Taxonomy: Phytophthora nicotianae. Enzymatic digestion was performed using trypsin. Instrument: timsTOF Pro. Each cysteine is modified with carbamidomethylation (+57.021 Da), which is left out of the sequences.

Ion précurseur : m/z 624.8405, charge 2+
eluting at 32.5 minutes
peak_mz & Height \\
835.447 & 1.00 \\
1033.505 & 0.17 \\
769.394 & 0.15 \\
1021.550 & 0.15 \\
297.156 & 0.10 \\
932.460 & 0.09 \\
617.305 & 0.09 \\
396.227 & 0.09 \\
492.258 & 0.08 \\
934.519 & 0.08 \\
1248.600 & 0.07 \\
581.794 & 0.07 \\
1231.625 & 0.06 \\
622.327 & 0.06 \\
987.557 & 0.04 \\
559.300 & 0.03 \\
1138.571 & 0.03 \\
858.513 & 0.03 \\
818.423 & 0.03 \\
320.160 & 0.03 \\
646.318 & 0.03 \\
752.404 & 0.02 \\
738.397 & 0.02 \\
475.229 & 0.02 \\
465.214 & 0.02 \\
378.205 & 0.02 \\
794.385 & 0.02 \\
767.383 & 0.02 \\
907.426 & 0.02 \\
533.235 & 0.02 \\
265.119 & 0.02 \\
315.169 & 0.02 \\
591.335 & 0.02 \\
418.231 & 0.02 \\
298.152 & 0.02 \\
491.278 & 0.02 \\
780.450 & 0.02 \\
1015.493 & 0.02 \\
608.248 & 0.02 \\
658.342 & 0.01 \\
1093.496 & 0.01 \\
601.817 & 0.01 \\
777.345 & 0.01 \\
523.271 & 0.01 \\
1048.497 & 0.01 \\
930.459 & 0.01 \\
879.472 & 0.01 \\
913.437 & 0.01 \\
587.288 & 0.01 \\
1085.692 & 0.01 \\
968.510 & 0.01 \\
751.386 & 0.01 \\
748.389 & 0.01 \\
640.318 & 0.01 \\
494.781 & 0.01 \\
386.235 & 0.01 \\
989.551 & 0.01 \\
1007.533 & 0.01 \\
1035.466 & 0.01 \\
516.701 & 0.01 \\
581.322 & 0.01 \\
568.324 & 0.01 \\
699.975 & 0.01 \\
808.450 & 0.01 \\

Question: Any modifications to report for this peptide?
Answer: The answer is no.

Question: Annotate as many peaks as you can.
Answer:
835.45	y7
1021.55	y9
297.16	b3-H2O
396.23	b4-H2O
492.26	y4
934.52	y8
559.30	y10-NH3²⁺
818.42	y7-NH3
738.40	y6
475.23	y4-NH3
315.17	b3
591.34	y5
418.23	y7²⁺

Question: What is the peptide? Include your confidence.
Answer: NLSVPFVPYGR - 99%

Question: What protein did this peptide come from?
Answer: Cytochrome b5 domain-containing protein 1 (AM587_10009184, A0A0W8CIV1), residues 61 to 71; the same sequence is also encoded elsewhere (other genes: 2).